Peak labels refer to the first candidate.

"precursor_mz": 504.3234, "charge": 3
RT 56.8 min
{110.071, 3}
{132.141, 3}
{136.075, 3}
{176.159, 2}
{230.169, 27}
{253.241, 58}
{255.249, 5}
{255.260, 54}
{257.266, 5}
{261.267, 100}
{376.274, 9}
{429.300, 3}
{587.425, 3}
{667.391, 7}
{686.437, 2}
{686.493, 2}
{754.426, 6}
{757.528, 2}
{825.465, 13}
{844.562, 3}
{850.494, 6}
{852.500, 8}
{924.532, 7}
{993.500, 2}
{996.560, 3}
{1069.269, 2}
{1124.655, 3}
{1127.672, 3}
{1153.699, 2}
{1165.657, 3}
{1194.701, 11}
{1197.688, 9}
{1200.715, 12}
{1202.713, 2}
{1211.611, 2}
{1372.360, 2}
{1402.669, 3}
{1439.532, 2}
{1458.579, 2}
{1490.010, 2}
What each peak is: 230.169 whole tag, 825.465 y5, 376.274 y1, 667.391 y3, 924.532 y6, 754.426 y4, 587.425 b1, 136.075 Y immonium, 844.562 b4, 686.493 b2, 757.528 b3
Possible sequences: {"[TMT6plex]-K[TMT6plex]VASYQK[TMT6plex]": 0.90}
PTMs: a TMT 6/10/11-plex tag on the N-terminus, a TMT 6/10/11-plex tag on K1 and a TMT 6/10/11-plex tag on K7 | Formula: C61[13C]12H122N13[15N]3O17 | Theoretical neutral mass: 1509.9487 Da | Precursor error: -0.3 ppm | Intensity explained: 21% | Bond coverage: 5 of 6 | Source protein: Link domain-containing protein (MGAL_10B058414, A0A8B6BRW7) | Residues: 407-413 | Residues whose order the peaks leave open: Y5-Q6

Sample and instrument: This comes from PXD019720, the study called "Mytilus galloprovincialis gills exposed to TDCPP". This one is from Mytilus galloprovincialis. Experimental condition: run type: fraction series; material: gills; mixed conditions: control, solvent control (acetone) and TDCPP 10 µg/L at 7 and 28 days; extract: high pH reversed-phase peptide fraction; fraction: fraction 7. Proteolytic enzyme: trypsin. The mass spectrometer was LTQ Orbitrap Elite.